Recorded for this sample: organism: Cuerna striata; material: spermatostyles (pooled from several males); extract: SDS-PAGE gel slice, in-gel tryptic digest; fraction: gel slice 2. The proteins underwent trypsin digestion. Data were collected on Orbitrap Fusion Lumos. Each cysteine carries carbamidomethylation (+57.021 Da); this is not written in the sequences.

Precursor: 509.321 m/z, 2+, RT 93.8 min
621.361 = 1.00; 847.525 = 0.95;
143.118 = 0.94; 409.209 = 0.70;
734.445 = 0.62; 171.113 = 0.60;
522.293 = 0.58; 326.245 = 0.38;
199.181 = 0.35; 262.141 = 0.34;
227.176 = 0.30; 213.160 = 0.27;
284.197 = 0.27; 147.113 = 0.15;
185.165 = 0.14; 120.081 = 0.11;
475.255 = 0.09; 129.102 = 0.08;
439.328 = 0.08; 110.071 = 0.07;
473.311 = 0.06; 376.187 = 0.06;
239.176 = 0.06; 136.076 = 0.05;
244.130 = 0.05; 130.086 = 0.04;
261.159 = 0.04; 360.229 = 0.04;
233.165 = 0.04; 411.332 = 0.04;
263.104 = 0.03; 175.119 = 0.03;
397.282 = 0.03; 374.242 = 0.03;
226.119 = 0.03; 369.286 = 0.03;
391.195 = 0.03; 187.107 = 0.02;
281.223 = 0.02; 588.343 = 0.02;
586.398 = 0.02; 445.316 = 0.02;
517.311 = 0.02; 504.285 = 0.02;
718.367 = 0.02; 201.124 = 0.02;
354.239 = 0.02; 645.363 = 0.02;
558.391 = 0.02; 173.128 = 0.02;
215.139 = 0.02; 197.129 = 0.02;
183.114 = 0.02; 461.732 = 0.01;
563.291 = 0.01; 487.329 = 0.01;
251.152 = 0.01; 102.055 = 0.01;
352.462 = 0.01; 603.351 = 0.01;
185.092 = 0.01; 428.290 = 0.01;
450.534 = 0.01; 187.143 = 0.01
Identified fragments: 147.113 is y1; 262.141 is y2; 409.209 is y3; 522.293 is y4; 621.361 is y5; 734.445 is y6; 847.525 is y7; 171.113 is b2; 284.197 is b3; 397.282 is b4; 129.102 is y1-H2O; 130.086 is y1-NH3; 244.130 is y2-H2O; 391.195 is y3-H2O; 504.285 is y4-H2O; 603.351 is y5-H2O; 143.118 is a2; 369.286 is a4; 185.165 is internal-VL-CO; 199.181 is internal-LI-CO; 213.160 is internal-VL; 227.176 is internal-LI; 233.165 is internal-LF-CO; 261.159 is internal-LF; 263.104 is internal-FD; 326.245 is internal-VLI; 360.229 is internal-VLF; 376.187 is internal-LFD; 439.328 is internal-LIVL; 473.311 is internal-IVLF; 475.255 is internal-VLFD; 120.081 is immonium F
Sequences that fit:
  AVLIVLFDK (99%)
Mods: none | Chemical formula: C50H84N10O12 | Monoisotopic mass: 1016.6270 Da | Bond coverage: 7 of 8 | From protein: Uncharacterized protein (g.22145, A0A1B6GCI3) | Observed mass: 1016.627 Da